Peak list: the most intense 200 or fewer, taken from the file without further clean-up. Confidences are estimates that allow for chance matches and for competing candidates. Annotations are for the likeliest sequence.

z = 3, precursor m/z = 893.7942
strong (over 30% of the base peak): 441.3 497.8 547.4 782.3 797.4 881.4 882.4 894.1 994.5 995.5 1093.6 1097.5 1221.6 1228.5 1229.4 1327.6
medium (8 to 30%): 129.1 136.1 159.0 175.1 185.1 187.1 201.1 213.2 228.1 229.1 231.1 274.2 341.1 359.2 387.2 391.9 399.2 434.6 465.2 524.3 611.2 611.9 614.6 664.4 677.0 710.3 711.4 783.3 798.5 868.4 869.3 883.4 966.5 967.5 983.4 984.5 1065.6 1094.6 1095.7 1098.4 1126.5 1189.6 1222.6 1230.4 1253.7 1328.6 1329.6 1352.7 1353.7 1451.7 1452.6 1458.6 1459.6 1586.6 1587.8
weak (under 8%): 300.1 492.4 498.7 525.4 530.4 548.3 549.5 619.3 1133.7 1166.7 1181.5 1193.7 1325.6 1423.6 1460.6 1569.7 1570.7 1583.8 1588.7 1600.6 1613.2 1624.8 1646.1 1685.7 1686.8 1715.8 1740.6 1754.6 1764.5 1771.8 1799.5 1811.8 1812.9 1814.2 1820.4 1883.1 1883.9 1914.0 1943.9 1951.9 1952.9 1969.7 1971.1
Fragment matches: no assignments
Candidates, best first: unknown
Observed mass: 2678.361 Da

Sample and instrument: The proteins underwent trypsin digestion. Recorded with HCD fragmentation (instrument: Orbitrap Fusion). Expect fragment mass errors of up to 0.5 m/z.